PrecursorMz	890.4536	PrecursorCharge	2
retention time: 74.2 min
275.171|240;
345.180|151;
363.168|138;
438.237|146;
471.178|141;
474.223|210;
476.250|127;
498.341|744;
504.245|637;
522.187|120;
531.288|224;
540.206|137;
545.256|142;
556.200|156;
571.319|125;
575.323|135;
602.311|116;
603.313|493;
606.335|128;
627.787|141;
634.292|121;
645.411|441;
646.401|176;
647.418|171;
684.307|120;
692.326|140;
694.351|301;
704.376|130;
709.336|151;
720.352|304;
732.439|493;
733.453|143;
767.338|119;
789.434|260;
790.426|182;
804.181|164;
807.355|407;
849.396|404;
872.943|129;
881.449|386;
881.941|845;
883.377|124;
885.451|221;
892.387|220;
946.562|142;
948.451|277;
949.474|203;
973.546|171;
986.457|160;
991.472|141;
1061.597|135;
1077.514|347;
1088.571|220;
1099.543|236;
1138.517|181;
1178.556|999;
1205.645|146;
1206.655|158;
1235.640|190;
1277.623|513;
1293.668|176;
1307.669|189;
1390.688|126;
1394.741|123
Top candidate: SKEEAFDAIC(pam)QLVAGK - probable
Modifications: propionamide on C10 | Molecular formula: C77H126N20O26S | Monoisotopic mass: 1778.8873 Da | Precursor error: +3.0 ppm | Share of listed intensity explained: 23% | Cleavages seen: 7 of 15 | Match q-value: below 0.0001 | Organism: Homo sapiens | Order taken from the database: S1-E3, A8-I9, C10-V13, A14-K16
Fragment ions:
mz,ion
275.171,y3
345.180,b3
474.223,b4
545.256,b5
692.326,b6
789.434,y7
807.355,b7
881.449,precursor-H2O++
881.941,precursor-NH3++
973.546,y9
991.472,b9
1088.571,y10
1235.640,y11

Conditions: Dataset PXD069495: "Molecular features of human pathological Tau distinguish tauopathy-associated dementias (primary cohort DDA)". The sample material stems from Homo sapiens. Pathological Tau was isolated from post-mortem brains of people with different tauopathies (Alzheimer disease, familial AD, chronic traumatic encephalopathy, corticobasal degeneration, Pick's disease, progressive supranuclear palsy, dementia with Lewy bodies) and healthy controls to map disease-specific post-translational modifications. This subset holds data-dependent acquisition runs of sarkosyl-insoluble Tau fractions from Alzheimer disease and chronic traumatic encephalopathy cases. Recorded for this sample: material: cerebral cortex; clinical group: chronic traumatic encephalopathy; extract: sarkosyl-insoluble fraction. The peptides come from proteins digested with trypsin. Note that the instrument was timsTOF Pro.